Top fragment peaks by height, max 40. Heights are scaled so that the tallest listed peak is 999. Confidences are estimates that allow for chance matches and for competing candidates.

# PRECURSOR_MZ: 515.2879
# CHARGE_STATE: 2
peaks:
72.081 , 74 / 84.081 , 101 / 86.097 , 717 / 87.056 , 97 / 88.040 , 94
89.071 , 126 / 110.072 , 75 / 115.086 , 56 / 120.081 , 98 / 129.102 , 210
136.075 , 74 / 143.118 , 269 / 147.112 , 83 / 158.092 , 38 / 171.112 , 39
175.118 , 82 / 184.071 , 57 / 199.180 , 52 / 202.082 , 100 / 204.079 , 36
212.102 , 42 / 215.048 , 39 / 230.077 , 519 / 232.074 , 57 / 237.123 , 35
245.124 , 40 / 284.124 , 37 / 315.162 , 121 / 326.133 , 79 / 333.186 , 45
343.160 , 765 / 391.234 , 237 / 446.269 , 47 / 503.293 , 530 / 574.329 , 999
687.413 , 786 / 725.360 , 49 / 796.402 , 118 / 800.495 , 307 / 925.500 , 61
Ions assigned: y1 175.118; y3 333.186; y4 446.269; y5 503.293; y6 574.329; y7 687.413; y8 800.495; b2 230.077; b3 343.160; y1-NH3 158.092; y2-NH3 245.124; b3-NH3 326.133; a1 87.056; a2 202.082; a3 315.162; internal GI-CO 143.118; internal GI 171.112; immonium L/I 86.097; immonium D 88.040
Top candidate: NDLLAGIASR
Match confidence: firm
PTMs: none
Error: -0.2 ppm
Explained intensity: 77%
Bond coverage: 7 of 9
From protein: Outer membrane receptor for ferrienterochelin and colicins (SAMN05444388_108106, A0A1M5RDD6)
Location: 400-409
Species: Flavobacterium johnsoniae
Observed mass: 1028.561 Da
Order taken from the database: N1-D2, A8-S9

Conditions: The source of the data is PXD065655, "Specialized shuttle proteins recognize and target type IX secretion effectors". Species of origin: Flavobacterium johnsoniae. Conditions of this sample: strain: CJ1827 (streptomycin-resistant derivative of ATCC 17061); material: cell lysate; medium: Casitone Yeast Extract (CYE); extract: anti-GFP co-immunoprecipitation after DSSO cross-linking. The digesting enzyme was trypsin. Spectrometer: Q Exactive Plus. Processing: isotope clusters collapsed and converted to charge 1; other peaks left as measured.